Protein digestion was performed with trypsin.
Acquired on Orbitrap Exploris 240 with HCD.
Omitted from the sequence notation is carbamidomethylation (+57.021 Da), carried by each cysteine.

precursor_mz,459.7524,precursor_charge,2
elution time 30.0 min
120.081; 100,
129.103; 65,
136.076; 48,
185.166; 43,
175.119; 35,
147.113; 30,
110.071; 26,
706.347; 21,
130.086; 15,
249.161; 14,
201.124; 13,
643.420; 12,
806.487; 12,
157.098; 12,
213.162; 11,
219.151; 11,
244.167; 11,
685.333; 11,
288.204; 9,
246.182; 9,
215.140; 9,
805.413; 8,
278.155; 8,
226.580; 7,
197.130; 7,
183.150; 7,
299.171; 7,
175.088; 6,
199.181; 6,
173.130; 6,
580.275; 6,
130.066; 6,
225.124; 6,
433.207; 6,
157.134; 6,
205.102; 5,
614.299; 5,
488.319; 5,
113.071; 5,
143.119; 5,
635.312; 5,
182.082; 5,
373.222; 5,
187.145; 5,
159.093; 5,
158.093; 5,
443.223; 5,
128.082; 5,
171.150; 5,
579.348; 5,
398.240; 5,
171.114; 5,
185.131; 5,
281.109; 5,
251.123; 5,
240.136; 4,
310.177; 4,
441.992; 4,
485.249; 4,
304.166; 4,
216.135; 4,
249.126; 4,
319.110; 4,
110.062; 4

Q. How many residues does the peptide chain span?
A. The peptide has 8 residues.

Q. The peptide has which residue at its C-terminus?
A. K (lysine).

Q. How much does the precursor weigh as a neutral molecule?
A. Result 917.490 Da; calc: (m/z − 1.00728) × 2.

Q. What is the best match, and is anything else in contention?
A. IVALEDMK
Conf.: almost certain

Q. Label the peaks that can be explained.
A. [(129.103, "y1-H2O"), (130.086, "y1-NH3"), (147.113, "y1"), (185.166, "a2"), (213.162, "b2"), (278.155, "y2"), (635.312, "y5"), (706.347, "y6"), (805.413, "y7")]

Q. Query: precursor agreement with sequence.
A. Calc. m/z 459.7519, error +1.1 ppm.

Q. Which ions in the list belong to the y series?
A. y1, y2, y5, y6 and y7.